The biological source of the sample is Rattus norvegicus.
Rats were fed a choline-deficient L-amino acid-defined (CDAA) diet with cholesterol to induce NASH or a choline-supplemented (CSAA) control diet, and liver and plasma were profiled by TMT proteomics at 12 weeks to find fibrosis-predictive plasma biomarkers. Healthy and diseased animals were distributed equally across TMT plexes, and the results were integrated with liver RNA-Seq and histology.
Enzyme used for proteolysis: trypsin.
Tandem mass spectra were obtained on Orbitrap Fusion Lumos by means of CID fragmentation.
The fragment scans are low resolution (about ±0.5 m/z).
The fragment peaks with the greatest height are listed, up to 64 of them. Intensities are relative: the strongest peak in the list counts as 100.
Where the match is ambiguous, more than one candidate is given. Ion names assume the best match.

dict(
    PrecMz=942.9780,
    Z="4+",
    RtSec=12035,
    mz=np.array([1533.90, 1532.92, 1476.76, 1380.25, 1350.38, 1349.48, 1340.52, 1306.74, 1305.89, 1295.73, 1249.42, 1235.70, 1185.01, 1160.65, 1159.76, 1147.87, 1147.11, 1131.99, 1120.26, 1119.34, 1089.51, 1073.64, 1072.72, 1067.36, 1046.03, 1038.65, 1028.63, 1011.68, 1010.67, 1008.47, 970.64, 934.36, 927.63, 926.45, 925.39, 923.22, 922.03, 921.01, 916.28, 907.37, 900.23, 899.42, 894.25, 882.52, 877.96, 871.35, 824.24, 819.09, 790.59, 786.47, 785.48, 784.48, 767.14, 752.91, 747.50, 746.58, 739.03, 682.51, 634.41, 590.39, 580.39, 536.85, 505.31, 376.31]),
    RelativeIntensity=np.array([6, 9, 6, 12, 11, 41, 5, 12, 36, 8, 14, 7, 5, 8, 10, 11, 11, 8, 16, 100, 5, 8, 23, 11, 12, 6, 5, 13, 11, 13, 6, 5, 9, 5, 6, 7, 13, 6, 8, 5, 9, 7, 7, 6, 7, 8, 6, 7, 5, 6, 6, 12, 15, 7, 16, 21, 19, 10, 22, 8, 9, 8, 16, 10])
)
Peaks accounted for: y1 at 376.31 | y2 at 505.31 | y7^2+ at 536.85 | y8^2+ at 580.39 | y3 at 634.41 | b9^2+ at 682.51 | b10^2+ at 739.03 | y4 at 747.50 | y11^2+ at 767.14 | b4 at 784.48 | b4 isotope at 785.48 | b5 at 871.35 | y14^2+ at 1038.65 | y15^2+ at 1067.36 | y7 at 1072.72 | y7 isotope at 1073.64 | b15^2+ at 1119.34 | y16^2+ at 1147.11 | y8 at 1159.76 | y8 isotope at 1160.65 | b17^2+ at 1249.42 | b18^2+ at 1305.89 | b19^2+ at 1349.48 | b10 at 1476.76 | y11 at 1532.92 | y11 isotope at 1533.90
Putative IDs: {"[TMT6plex]-DIYYSSM[Oxidation]EEIC[Carbamidomethyl]GGEK[TMT6plex]PYLSPDILEEK[TMT6plex]": "secure"}
Chemical formula: C159[13C]12H265N32[15N]3O55S2; Matched intensity: 58%; Bond coverage: 14 of 25; Precursor neutral mass: 3767.883 Da